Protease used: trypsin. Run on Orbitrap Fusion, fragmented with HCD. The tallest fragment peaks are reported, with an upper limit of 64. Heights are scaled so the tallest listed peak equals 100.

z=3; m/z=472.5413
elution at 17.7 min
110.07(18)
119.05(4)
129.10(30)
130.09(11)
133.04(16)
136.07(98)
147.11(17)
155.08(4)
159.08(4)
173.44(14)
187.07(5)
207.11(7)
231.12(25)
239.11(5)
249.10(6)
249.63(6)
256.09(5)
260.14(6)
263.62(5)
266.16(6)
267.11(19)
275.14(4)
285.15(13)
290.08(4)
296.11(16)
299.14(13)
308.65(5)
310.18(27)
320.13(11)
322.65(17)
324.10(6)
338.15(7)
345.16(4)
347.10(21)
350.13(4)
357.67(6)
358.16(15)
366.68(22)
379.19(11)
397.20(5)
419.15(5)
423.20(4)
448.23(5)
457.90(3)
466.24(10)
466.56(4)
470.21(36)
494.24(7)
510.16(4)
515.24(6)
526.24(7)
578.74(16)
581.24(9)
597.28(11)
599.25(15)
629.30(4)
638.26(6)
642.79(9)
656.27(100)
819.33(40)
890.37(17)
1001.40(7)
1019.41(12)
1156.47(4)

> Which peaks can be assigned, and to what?
immonium H at 110.07, y(1)-H2O at 129.10, y(1)-NH3 at 130.09, immonium C(cam) at 133.04, immonium Y at 136.07, y(1) at 147.11, int. GE-CO at 159.08, int. GE at 187.07, int. HE-CO at 239.11, int. HE-H2O at 249.10, b(2) at 260.14, b(4)²⁺ at 263.62, int. KH at 266.16, int. HE at 267.11, int. EC(+57.02) at 290.08, int. C(+57.02)Y-CO at 296.11, b(5)²⁺ at 299.14, y(2) at 310.18, int. HEA-H2O at 320.13, int. C(+57.02)Y at 324.10, int. HEA at 338.15, int. GEC(+57.02) at 347.10, int. YGE at 350.13, b(3)-H2O at 379.19, b(3) at 397.20, int. KHEA at 466.24, y(3) at 470.21, int. YGEC(+57.02) at 510.16, b(4) at 526.24, y(9)²⁺ at 578.74, y(4)-H2O at 581.24, b(5) at 597.28, y(4) at 599.25, y(5)-H2O at 638.26, y(10)²⁺ at 642.79, y(5) at 656.27, y(6) at 819.33, y(7) at 890.37, y(8)-H2O at 1001.40, y(8) at 1019.41, y(9) at 1156.47

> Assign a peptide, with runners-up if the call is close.
MKHEAYGEC(+57.02)YK (0.99)

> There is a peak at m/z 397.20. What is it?
The ion b(3) accounts for m/z 397.20: the first 3 residues (MKH), charge 1+.